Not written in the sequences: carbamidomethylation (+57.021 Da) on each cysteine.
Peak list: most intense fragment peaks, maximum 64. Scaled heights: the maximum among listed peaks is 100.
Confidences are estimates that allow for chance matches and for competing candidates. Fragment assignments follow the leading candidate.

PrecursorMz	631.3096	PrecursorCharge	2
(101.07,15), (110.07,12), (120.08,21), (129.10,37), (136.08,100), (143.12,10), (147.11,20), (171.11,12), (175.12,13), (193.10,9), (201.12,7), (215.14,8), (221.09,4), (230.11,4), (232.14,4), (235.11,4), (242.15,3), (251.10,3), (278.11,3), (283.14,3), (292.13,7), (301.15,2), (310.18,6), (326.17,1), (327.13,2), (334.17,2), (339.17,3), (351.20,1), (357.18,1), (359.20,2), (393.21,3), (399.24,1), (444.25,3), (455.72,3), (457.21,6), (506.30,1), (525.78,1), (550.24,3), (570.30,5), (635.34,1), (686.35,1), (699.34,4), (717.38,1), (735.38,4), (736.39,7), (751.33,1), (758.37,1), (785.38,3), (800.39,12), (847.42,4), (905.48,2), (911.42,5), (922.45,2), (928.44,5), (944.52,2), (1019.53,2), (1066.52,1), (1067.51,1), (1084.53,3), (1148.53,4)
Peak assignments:
147.11	y1+
310.18	y2+
457.21	y3+
570.30	y4+
699.34	y5+
800.39	y6+
928.44	y7+
1148.53	y9+
171.11	b2+
334.17	b3+
129.10	y1-H2O+
393.21	y3-CH4SO+
506.30	y4-CH4SO+
635.34	y5-CH4SO+
736.39	y6-CH4SO+
911.42	y7-NH3+
455.72	y7-H2O++
1084.53	y9-CH4SO+
143.12	a2+
193.10	int(GY-CO)
221.09	int(GY)
230.11	int(QT)
292.13	int(YQ)
101.07	immonium Q
136.08	immonium Y
Rank 1: LGYQTELM(+15.99)YK - near certain, 99%
Modified residues: oxidation on M8
Molecular formula: C57H88N12O18S
Calculated monoisotopic mass: 1260.6060 Da
Error: -1.1 ppm
Matched intensity: 69%
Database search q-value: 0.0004
Stretches of unproven order: none

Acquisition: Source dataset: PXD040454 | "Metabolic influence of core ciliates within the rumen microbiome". Taxon: Capra hircus. Experimental condition: material: rumen fluid. Digested with trypsin. Run on Q Exactive HF.